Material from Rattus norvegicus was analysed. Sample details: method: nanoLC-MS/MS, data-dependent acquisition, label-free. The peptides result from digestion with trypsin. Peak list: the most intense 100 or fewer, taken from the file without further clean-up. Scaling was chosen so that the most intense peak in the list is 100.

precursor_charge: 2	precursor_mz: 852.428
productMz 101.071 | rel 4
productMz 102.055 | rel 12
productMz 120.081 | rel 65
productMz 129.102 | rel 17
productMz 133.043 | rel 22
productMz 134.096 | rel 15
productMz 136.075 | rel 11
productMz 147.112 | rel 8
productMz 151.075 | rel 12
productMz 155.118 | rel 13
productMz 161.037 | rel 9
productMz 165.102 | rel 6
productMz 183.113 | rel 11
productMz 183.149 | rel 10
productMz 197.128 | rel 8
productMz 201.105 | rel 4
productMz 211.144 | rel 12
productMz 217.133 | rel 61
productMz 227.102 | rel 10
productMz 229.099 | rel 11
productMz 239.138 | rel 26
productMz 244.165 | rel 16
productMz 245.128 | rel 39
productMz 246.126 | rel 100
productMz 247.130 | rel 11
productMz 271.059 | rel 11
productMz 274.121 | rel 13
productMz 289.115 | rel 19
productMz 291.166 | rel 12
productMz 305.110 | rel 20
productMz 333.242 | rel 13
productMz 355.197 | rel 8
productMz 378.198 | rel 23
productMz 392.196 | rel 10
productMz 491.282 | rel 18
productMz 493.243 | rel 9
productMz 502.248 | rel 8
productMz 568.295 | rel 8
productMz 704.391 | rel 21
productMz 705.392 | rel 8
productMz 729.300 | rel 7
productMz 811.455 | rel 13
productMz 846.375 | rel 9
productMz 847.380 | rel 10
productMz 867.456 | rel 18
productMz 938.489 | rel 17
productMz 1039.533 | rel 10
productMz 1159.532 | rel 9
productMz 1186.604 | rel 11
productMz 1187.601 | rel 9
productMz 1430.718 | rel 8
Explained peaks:
147.11  y(1)
291.17  y(3)
378.20  y(4)
491.28  y(5)
704.39  y(8)
867.46  y(9)
938.49  y(10)
1039.53  y(11)
1186.60  y(12)
1430.72  y(14)
274.12  b(2)
129.10  y(1)-H2O
133.04  a(1)
246.13  a(2)
183.15  internal LP-CO
211.14  internal LP
217.13  internal PF-CO
245.13  internal PF
392.20  internal PFF
493.24  internal PFFT
120.08  imm F
136.08  imm Y
247.13  a(2) isotope
705.39  y(8) isotope
1187.60  y(12) isotope
Shortlist:
1) C(cam)LPFFTAYGGVLSGSK | 99%
Modifications: carbamidomethylation on C1
Molecular formula: C79H118N18O22S
Theoretical neutral mass: 1702.8389 Da
Matched intensity: 65%
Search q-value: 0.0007